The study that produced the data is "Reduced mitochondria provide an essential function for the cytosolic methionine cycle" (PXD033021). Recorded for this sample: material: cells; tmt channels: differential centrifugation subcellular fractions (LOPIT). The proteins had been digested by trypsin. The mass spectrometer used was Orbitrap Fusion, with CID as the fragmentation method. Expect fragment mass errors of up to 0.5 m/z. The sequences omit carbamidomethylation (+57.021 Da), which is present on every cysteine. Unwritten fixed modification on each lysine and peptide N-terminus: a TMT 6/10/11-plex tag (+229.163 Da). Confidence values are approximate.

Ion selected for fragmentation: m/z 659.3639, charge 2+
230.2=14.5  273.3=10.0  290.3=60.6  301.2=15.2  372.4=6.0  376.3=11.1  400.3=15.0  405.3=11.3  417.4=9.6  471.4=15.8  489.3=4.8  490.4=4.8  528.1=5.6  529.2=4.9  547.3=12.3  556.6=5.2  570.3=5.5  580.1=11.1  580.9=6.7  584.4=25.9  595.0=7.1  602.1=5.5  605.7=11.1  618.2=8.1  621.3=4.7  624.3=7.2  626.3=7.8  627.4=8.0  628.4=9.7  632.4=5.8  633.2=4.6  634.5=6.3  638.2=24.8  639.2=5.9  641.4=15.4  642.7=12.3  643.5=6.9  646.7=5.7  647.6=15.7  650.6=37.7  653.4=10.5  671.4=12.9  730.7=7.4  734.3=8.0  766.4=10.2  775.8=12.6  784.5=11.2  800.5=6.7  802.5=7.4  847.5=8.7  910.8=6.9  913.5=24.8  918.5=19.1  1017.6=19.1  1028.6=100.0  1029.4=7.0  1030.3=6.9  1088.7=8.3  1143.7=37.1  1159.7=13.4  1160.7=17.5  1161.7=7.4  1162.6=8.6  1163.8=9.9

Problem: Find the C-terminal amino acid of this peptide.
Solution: Residue: arginine (R).

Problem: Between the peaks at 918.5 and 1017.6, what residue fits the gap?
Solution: A gap of 99.1 fits valine (V), residue mass 99.1.

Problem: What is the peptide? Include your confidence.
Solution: AVALSLEDDR (prob. 99%)

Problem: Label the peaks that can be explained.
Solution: 273.3 a1 | 290.3 y2 | 301.2 b1 | 372.4 a2 | 400.3 b2 | 405.3 y3 | 471.4 b3 | 556.6 a4 | 584.4 b4 | 650.6 precursor-H2O(2+) | 653.4 b5-H2O | 671.4 b5 | 734.3 y6 | 766.4 b6-H2O | 784.5 b6 | 847.5 y7 | 913.5 b7 | 918.5 y8 | 1017.6 y9 | 1028.6 b8 | 1029.4 b8 isotope | 1143.7 b9

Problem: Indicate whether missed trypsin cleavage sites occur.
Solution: No, none.